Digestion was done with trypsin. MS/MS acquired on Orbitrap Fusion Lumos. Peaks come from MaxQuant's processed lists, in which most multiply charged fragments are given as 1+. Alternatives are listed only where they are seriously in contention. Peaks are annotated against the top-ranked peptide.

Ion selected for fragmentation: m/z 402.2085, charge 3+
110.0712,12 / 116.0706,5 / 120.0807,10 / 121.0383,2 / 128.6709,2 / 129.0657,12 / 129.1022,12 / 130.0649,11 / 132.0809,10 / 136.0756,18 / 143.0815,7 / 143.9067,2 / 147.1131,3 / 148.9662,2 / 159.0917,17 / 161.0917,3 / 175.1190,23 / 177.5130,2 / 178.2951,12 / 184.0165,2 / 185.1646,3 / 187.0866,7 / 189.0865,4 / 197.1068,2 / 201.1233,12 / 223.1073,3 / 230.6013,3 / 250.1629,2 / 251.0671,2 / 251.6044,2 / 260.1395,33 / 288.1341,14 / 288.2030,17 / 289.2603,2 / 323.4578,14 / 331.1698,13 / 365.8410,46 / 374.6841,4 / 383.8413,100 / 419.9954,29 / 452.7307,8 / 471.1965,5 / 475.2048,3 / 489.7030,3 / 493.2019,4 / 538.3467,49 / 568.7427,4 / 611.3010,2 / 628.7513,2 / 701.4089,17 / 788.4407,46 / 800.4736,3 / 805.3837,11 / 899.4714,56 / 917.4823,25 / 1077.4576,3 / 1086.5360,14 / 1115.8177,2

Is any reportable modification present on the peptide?
The answer is no.

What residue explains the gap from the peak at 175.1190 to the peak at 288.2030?
The match is leucine or isoleucine (L/I): gap 113.0840, residue mass 113.0841.

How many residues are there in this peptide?
9 residues long.

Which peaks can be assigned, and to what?
y1 +R 175.12
y2 +I 288.20
y4 +HL 538.35
y5 +Y 701.41
y6 +S 788.44
y7 +E 917.48
b2 +TW 288.13
y7-H2O 899.47
y8-NH3 1086.54
a2 260.14
immonium H 110.07
immonium Y 136.08
immonium W 159.09

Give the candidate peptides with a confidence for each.
#1 TWESYHLIR (99%)